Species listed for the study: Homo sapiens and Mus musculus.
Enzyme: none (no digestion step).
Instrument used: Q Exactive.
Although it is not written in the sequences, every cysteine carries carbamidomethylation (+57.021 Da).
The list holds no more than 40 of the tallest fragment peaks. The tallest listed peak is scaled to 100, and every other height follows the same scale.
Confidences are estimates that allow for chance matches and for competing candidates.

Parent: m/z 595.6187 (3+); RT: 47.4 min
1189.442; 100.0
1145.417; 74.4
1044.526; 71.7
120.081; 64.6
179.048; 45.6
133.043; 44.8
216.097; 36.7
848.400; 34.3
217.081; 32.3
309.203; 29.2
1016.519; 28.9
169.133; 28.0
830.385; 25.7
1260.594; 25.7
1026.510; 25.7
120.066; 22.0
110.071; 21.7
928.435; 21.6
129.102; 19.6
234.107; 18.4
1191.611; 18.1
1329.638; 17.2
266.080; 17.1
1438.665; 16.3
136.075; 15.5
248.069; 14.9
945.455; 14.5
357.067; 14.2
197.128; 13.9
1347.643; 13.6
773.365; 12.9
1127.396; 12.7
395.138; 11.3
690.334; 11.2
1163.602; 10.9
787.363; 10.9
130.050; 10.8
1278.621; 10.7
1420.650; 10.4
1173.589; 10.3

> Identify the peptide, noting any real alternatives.
HKFYNTGPVFSCLNT
Reliability: very high, 99%
Next best: none

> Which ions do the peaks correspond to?
120.066 is y(1), 234.107 is y(2), 690.334 is b(5), 848.400 is b(7), 945.455 is b(8), 1044.526 is b(9), 1191.611 is b(10), 1278.621 is b(11), 1438.665 is b(12), 216.097 is y(2)-H2O, 217.081 is y(2)-NH3, 773.365 is b(6)-H2O, 830.385 is b(7)-H2O, 928.435 is b(8)-NH3, 1026.510 is b(9)-H2O, 1173.589 is b(10)-H2O, 1260.594 is b(11)-H2O, 1420.650 is b(12)-H2O, 1163.602 is a(10), 169.133 is internal PV-CO, 197.128 is internal PV, 248.069 is internal SC, 395.138 is internal FSC, 110.071 is immonium H, 120.081 is immonium F, 133.043 is immonium C(cam), 136.075 is immonium Y

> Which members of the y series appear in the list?
y1 and y2.

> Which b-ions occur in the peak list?
b5, b7, b8, b9, b10, b11 and b12.

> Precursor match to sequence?
Error -0.5 ppm vs. calculated m/z 595.6190.